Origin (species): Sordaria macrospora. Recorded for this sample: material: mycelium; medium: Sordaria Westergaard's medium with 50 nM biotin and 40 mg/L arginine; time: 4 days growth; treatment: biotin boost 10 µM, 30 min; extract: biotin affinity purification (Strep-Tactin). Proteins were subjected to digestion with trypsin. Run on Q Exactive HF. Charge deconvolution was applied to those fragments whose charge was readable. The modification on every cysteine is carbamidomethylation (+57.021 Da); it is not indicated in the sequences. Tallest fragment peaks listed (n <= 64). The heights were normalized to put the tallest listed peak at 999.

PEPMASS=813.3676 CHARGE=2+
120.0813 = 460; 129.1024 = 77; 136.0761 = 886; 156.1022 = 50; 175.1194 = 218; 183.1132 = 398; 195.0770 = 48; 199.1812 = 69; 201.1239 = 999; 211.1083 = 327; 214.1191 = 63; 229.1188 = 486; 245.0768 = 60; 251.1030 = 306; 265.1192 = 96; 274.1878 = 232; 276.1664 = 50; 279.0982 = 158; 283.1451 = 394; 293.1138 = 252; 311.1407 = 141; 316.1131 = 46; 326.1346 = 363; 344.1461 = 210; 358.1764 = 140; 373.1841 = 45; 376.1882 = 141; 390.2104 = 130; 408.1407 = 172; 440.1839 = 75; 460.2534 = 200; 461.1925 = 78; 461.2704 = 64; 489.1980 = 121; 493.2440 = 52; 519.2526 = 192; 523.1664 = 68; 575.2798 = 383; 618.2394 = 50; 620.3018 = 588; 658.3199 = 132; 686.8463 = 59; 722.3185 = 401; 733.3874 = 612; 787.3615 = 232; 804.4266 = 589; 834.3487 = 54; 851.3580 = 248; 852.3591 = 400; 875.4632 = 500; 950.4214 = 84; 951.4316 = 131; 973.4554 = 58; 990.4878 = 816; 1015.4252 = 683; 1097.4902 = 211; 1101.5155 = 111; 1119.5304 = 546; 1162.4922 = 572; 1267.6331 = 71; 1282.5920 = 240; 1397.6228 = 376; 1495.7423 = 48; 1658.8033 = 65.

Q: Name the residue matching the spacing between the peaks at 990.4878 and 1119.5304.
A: Gap: 129.0426 | Match: glutamate (E) | Residue mass: 129.0426

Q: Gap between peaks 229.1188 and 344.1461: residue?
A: Gap: 115.0273 | Match: aspartate (D) | Residue mass: 115.0269

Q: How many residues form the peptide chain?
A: Number of residues: 14.

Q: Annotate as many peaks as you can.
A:
| m/z | ion |
|---|---|
| 175.1194 | y1 +R |
| 276.1664 | y2 +T |
| 390.2104 | y3 +N |
| 519.2526 | y4 +E |
| 620.3018 | y5 +T |
| 733.3874 | y6 +L |
| 804.4266 | y7 +A |
| 875.4632 | y8 +A |
| 990.4878 | y9 +D |
| 1119.5304 | y10 +E |
| 1282.5920 | y11 +Y |
| 1397.6228 | y12 +D |
| 229.1188 | b2 +EV |
| 344.1461 | b3 +D |
| 373.1841 | y3-NH3 |
| 973.4554 | y9-NH3 |
| 1101.5155 | y10-H2O |
| 211.1083 | b2-H2O |
| 326.1346 | b3-H2O |
| 489.1980 | b4-H2O |
| 618.2394 | b5-H2O |
| 201.1239 | a2 |
| 245.0768 | internal ED |
| 251.1030 | internal DY-CO |
| 265.1192 | internal YE-CO |
| 279.0982 | internal DY |
| 293.1138 | internal YE |
| 316.1131 | internal EDA |
| 408.1407 | internal DYE |
| 523.1664 | internal DYED |
| 136.0761 | Y immonium |

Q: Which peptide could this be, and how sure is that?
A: EVDYEDAALTENTR
Match confidence: 99%
Other possibilities: none

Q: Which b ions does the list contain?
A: b2 and b3.

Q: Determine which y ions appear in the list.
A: y1, y2, y3, y4, y5, y6, y7, y8, y9, y10, y11 and y12.